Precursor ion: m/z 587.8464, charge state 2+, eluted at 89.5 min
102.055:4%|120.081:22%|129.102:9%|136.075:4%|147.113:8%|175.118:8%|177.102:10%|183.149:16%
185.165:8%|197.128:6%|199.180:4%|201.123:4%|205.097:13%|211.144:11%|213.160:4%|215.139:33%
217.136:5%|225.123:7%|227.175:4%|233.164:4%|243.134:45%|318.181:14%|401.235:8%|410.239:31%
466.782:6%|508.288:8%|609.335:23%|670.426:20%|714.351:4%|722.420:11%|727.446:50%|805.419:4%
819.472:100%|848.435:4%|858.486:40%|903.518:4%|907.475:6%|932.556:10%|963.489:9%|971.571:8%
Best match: ELLPLTGYIR (prob. 99%)
Modifications: none; Mass error: +2.1 ppm; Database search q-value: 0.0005; Stretches of unproven order: E1-L2, G7-I9
Peaks accounted for: 819.472: y7; 243.134: b2; 215.139: a2; 410.239: y7++; 609.335: y5; 183.149: internal LP-CO; 211.144: internal LP; 722.420: y6; 932.556: y8; 508.288: y4; 401.235: y7-H2O++; 175.118: y1; 225.123: b2-H2O; 466.782: y8++; 102.055: a1; 136.075: immonium Y; 199.180: internal LL-CO; 227.175: internal LL
Probably mixed in: GFIMGPILATR (2+, m/z 588.33): 205.097: b2; 318.181: b3; 670.426: y6; 727.446: y7; 858.486: y8; 971.571: y9

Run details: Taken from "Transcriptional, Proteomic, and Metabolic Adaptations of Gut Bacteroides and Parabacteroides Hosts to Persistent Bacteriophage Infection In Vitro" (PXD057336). Peptides were produced with trypsin as the protease. Measured on Orbitrap Exploris 480 (HCD).